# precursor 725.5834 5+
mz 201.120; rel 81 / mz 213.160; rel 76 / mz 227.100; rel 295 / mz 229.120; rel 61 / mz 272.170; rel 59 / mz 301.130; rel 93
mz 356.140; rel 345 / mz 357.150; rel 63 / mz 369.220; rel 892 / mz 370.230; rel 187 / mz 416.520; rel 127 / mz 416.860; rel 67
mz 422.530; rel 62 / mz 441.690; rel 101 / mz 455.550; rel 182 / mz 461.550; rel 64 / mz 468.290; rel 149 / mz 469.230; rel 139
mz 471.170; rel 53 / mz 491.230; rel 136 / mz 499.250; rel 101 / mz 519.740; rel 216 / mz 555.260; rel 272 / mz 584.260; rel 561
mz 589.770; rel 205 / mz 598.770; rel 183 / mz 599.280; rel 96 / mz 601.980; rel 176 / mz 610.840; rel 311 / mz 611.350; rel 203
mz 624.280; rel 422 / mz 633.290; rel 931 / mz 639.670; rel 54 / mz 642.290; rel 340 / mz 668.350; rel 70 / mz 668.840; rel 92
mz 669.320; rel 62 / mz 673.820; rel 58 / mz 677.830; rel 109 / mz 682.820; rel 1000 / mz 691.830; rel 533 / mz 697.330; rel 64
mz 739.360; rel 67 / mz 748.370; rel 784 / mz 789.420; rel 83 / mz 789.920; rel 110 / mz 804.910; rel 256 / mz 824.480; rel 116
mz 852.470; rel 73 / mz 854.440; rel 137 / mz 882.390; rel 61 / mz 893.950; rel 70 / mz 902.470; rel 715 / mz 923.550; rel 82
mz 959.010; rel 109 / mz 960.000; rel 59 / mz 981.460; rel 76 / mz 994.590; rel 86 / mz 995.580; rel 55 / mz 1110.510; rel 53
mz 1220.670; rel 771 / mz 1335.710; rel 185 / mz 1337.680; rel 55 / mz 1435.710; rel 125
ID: HYASHTGGAVGASSVLLVLPEELDPEAVNNKVPPR, probability 0.99
PTMs: none | Backbone bonds with an ion: 21 of 34 | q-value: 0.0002 | Protein: Serine beta-lactamase-like protein LACTB, mitochondrial (Lactb, D3ZFJ6) | Location: 484-518 | Measured neutral mass: 3622.881 Da
Assignments:
mz 201.120; rel 81; assignment unknown / mz 213.160; rel 76; assignment int. VL / mz 227.100; rel 295; assignment unknown / mz 229.120; rel 61; assignment int. LD / mz 272.170; rel 59; assignment y2 / mz 301.130; rel 93; assignment b2
mz 356.140; rel 345; assignment unknown / mz 357.150; rel 63; assignment unknown / mz 369.220; rel 892; assignment y3 / mz 370.230; rel 187; assignment unknown / mz 416.520; rel 127; assignment unknown / mz 416.860; rel 67; assignment unknown
mz 422.530; rel 62; assignment unknown / mz 441.690; rel 101; assignment b9^2+ / mz 455.550; rel 182; assignment unknown / mz 461.550; rel 64; assignment b15^3+ / mz 468.290; rel 149; assignment y4 / mz 469.230; rel 139; assignment int. LPEE
mz 471.170; rel 53; assignment unknown / mz 491.230; rel 136; assignment b10^2+ / mz 499.250; rel 101; assignment b16^3+ / mz 519.740; rel 216; assignment b11^2+ / mz 555.260; rel 272; assignment b12^2+ / mz 584.260; rel 561; assignment int. PEELD
mz 589.770; rel 205; assignment b13-18^2+ / mz 598.770; rel 183; assignment b13^2+ / mz 599.280; rel 96; assignment unknown / mz 601.980; rel 176; assignment y16^3+ / mz 610.840; rel 311; assignment y11^2+ / mz 611.350; rel 203; assignment unknown
mz 624.280; rel 422; assignment unknown / mz 633.290; rel 931; assignment b14-18^2+ / mz 639.670; rel 54; assignment y17^3+ / mz 642.290; rel 340; assignment b14^2+ / mz 668.350; rel 70; assignment y12^2+ / mz 668.840; rel 92; assignment unknown
mz 669.320; rel 62; assignment unknown / mz 673.820; rel 58; assignment unknown / mz 677.830; rel 109; assignment unknown / mz 682.820; rel 1000; assignment b15-18^2+ / mz 691.830; rel 533; assignment b15^2+ / mz 697.330; rel 64; assignment unknown
mz 739.360; rel 67; assignment b16-18^2+ / mz 748.370; rel 784; assignment b16^2+ / mz 789.420; rel 83; assignment y14^2+ / mz 789.920; rel 110; assignment y14^2+ isotope / mz 804.910; rel 256; assignment b17^2+ / mz 824.480; rel 116; assignment y7
mz 852.470; rel 73; assignment unknown / mz 854.440; rel 137; assignment b18^2+ / mz 882.390; rel 61; assignment b9 / mz 893.950; rel 70; assignment y16-17^2+ / mz 902.470; rel 715; assignment y16^2+ / mz 923.550; rel 82; assignment y8
mz 959.010; rel 109; assignment y17^2+ / mz 960.000; rel 59; assignment unknown / mz 981.460; rel 76; assignment b10 / mz 994.590; rel 86; assignment y9 / mz 995.580; rel 55; assignment unknown / mz 1110.510; rel 53; assignment unknown
mz 1220.670; rel 771; assignment y11 / mz 1335.710; rel 185; assignment y12 / mz 1337.680; rel 55; assignment unknown / mz 1435.710; rel 125; assignment unknown

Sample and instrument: The sample was sourced from Rattus norvegicus. The protease used was trypsin. Source instrument: Q Exactive HF-X.